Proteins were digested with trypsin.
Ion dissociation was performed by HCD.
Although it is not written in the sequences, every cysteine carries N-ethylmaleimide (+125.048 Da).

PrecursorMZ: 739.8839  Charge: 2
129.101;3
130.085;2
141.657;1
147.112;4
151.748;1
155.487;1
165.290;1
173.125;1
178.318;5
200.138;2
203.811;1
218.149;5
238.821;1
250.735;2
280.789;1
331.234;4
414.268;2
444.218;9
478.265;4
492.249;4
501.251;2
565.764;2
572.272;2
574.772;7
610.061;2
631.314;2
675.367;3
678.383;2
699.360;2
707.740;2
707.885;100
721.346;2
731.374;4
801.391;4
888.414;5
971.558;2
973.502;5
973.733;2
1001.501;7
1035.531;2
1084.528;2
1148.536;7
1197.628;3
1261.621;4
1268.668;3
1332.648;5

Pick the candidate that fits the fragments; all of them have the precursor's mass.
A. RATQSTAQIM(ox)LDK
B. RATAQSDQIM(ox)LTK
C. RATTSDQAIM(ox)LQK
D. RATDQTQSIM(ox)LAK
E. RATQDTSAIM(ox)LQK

Select D (RATDQTQSIM(ox)LAK). b and y ions matched to peaks: 2 for A, 2 for B, 2 for C, 17 for D and 3 for E.

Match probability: 99%
Fragment annotation: 129.10 -> y1-18; 130.09 -> y1-17; 147.11 -> y1; 200.14 -> y2-18; 218.15 -> y2; 331.23 -> y3; 414.27 -> y4-64; 444.22 -> b4; 478.27 -> y4; 492.25 -> b9-18^2; 501.25 -> b9^2; 565.76 -> b10-18^2; 572.27 -> b5; 574.77 -> b10^2; 631.31 -> b11^2; 678.38 -> y6; 707.89 -> precursor-64^2; 731.37 -> precursor-17^2; 801.39 -> b7; 888.41 -> b8; 973.50 -> a9; 1001.50 -> b9; 1035.53 -> y9; 1084.53 -> b10-64; 1148.54 -> b10; 1261.62 -> b11; 1332.65 -> b12